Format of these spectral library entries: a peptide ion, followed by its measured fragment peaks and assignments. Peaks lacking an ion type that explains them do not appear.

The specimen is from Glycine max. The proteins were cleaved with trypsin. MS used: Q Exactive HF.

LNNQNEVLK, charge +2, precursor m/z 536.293
• 84.045(4) = imm E-H2O
• 84.081(8) = imm K-NH3
• 86.097(100) = imm L/I
• 87.056(7) = imm N
• 101.071(5) = imm Q
• 129.102(13) = y1-H2O
• 130.086(11) = y1-NH3
• 147.113(23) = y1
• 200.139(6) = a2
• 211.107(12) = b2-NH3
• 226.082(3) = internal NE-H2O
• 228.134(15) = b2
• 229.093(2) = internal NN
• 242.186(3) = y2-H2O
• 243.109(5) = internal NQ
• 244.093(3) = internal NE
• 260.197(15) = y2
• 325.148(4) = b3-NH3
• 342.177(2) = b3
• 343.161(5) = internal NEV
• 357.150(3) = internal NNQ
• 359.266(6) = y3
• 372.150(1) = internal QNE
• 453.210(2) = b4-NH3
• 470.301(2) = y4-H2O
• 486.191(5) = internal NQNE
• 488.306(4) = y4
• 602.351(9) = y5
• 713.390(4) = y6-NH3
• 730.406(4) = y6
• 827.421(3) = y7-NH3
• 844.450(14) = y7
• 941.466(4) = y8-NH3
• 958.491(8) = y8
Certainty: 0.99

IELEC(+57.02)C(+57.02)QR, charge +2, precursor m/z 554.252
• 84.045(9) = imm E-H2O
• 86.097(100) = imm L/I
• 101.071(2) = imm Q
• 102.055(11) = imm E
• 133.043(2) = imm C(cam)
• 158.093(2) = y1-NH3
• 175.119(16) = y1
• 215.139(43) = a2
• 243.134(37) = b2
• 286.149(2) = y2-NH3
• 289.098(2) = internal C(+57.02)Q
• 303.177(34) = y2
• 446.179(2) = y3-NH3
• 463.209(5) = y3
• 606.209(2) = y4-NH3
• 623.240(16) = y4
• 752.280(16) = y5
• 865.362(26) = y6
• 994.402(11) = y7
Certainty: 0.99

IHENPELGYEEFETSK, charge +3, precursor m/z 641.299
• 136.076(100) = imm Y
• 147.112(13) = y1
• 171.112(5) = internal LG
• 193.097(27) = internal GY-CO
• 199.107(13) = internal PE-CO
• 216.137(5) = y2-H2O
• 221.092(10) = internal GY
• 227.102(17) = internal PE
• 234.144(20) = y2
• 244.092(5) = internal EN
• 251.150(27) = b2
• 277.119(9) = internal EF
• 335.192(32) = y3
• 380.193(19) = b3
• 381.153(10) = internal HEN
• 446.223(9) = y4-H2O
• 464.237(21) = y4
• 494.236(71) = b4
• 591.291(5) = b5
• 611.303(27) = y5
• 720.330(53) = b6
• 740.346(26) = y6
• 851.378(10) = y7-H2O
• 862.443(5) = a8
• 869.386(33) = y7
• 890.434(24) = b8
• 1032.455(10) = y8
• 1089.465(23) = y9
Certainty: 0.99